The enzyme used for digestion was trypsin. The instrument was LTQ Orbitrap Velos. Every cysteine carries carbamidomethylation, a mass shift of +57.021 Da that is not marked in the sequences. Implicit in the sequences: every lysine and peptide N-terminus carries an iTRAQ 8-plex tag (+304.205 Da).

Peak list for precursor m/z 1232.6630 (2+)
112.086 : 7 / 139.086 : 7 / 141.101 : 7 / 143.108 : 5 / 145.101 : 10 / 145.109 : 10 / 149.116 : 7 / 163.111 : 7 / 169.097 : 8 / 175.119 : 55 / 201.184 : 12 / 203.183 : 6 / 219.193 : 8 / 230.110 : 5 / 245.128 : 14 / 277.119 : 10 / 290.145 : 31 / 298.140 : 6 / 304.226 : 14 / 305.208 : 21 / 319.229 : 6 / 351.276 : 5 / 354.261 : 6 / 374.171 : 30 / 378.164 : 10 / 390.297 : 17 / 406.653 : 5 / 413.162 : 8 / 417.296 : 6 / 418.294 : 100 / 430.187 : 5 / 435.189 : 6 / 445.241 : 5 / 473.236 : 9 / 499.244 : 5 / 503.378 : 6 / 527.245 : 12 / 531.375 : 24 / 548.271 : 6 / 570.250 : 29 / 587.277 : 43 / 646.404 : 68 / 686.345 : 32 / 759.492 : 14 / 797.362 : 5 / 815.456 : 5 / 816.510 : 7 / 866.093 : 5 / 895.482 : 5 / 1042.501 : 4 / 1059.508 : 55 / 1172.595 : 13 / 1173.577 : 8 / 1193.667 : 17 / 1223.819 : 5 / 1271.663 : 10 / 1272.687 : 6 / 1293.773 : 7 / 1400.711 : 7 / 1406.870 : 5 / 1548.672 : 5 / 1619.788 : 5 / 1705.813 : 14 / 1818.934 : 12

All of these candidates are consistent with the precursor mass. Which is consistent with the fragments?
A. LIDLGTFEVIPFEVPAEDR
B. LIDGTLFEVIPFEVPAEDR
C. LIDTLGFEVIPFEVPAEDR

A fits best. Count of matched b and y ions: 16 for A, 13 for B and 13 for C.

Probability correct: 99%
Fragment matches: 112.086 Imm-R-NH3; 141.101 internal PA-CO; 169.097 internal PA; 175.119 y1; 245.128 internal PF; 277.119 internal FE; 290.145 y2; 298.140 internal PAE; 374.171 internal PFE; 378.164 internal TFE; 390.297 a1; 418.294 b1; 435.189 internal GTFE; 473.236 internal PFEV; 503.378 a2; 531.375 b2; 570.250 y5-NH3; 587.277 y5; 646.404 b3; 686.345 y6; 759.492 b4; 816.510 b5; 1059.508 y9; 1172.595 y10; 1193.667 b8; 1271.663 y11; 1400.711 y12; 1705.813 y15; 1818.934 y16